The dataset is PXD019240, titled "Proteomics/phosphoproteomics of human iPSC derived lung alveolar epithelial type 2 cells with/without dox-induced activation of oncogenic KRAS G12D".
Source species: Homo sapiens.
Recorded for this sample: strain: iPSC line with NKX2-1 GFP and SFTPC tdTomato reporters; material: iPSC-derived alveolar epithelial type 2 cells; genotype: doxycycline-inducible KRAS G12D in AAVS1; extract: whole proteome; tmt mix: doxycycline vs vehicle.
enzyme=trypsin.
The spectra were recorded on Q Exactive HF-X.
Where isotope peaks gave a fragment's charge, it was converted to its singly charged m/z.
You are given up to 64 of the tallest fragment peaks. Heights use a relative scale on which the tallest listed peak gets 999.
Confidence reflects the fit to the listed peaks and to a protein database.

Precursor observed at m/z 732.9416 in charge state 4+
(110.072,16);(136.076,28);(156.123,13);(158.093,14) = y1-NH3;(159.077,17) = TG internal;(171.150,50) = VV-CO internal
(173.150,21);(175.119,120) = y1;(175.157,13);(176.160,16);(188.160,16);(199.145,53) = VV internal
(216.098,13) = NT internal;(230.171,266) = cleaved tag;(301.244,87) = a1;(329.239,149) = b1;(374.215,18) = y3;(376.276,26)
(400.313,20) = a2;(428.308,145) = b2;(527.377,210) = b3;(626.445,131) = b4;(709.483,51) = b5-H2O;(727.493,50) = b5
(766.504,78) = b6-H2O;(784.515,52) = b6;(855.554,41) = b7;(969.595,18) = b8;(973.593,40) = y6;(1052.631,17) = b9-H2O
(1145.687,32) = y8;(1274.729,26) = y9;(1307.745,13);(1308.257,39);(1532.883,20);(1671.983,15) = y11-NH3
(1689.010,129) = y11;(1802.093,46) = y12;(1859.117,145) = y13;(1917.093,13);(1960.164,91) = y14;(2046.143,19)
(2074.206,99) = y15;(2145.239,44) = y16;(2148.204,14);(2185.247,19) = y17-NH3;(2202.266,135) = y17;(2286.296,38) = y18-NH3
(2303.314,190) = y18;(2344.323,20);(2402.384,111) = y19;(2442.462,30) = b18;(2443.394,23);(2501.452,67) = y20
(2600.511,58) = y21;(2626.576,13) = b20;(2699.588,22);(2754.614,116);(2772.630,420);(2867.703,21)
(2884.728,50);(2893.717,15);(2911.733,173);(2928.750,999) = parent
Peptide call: (tmt)-VVVVTGANTGIGK(tmt)ETAK(tmt)ELAQR
Confidence: 99%
Molecular formula: C120[13C]12H229N32[15N]3O38
Calculated monoisotopic mass: 2927.7376 Da
Share of listed intensity explained: 78%
Bonds covered: 18 of 21
Precursor neutral mass: 2927.737 Da
Residues the ladder does not order: G12-K13, T15-A16, K17-E18